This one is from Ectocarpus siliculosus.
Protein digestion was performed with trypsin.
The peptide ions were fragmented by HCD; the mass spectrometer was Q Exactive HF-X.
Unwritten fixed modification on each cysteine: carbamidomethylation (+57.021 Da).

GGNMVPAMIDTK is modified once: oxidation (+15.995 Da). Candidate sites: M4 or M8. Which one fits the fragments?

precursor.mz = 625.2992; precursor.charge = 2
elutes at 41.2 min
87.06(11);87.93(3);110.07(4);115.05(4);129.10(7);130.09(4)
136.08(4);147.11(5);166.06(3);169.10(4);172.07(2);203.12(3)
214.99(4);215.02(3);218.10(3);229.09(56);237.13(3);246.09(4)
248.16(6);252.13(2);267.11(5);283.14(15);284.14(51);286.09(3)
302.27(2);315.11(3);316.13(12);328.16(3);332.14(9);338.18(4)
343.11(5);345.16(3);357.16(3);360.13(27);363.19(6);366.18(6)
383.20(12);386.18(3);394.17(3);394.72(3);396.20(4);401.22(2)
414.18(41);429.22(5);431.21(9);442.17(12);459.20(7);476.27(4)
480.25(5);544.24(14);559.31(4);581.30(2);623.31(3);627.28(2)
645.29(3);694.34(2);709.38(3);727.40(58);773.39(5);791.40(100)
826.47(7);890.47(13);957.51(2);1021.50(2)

The modification must be on M8, not on M4, to fit b(4) at 360.13, y(7) at 791.40 and y(8) at 890.47. Assigned site M8: GGNMVPAM[Oxidation]IDTK.

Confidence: 99%
Ion assignments: [(791.40, "y(7)"), (727.40, "y(7)-CH4SO"), (229.09, "b(3)"), (360.13, "b(4)"), (544.24, "PAM[Oxidation]ID internal"), (890.47, "y(8)"), (442.17, "b(5)-NH3"), (316.13, "PAM[Oxidation] internal"), (87.06, "a(2)"), (332.14, "a(4)"), (431.21, "a(5)"), (459.20, "b(5)"), (129.10, "y(1)-H2O"), (826.47, "y(8)-CH4SO"), (248.16, "y(2)"), (363.19, "y(3)"), (147.11, "y(1)"), (429.22, "PAM[Oxidation]I internal"), (343.11, "b(4)-NH3"), (773.39, "y(7)-H2O"), (476.27, "y(4)"), (130.09, "y(1)-NH3"), (396.20, "y(7)^2"), (169.10, "PA internal"), (559.31, "y(5)-CH4SO"), (115.05, "b(2)"), (246.09, "NM internal"), (623.31, "y(5)"), (218.10, "NM-CO internal"), (345.16, "NMV internal"), (645.29, "PAM[Oxidation]IDT internal"), (694.34, "y(6)"), (957.51, "y(9)-CH4SO"), (1021.50, "y(9)"), (172.07, "GN internal")]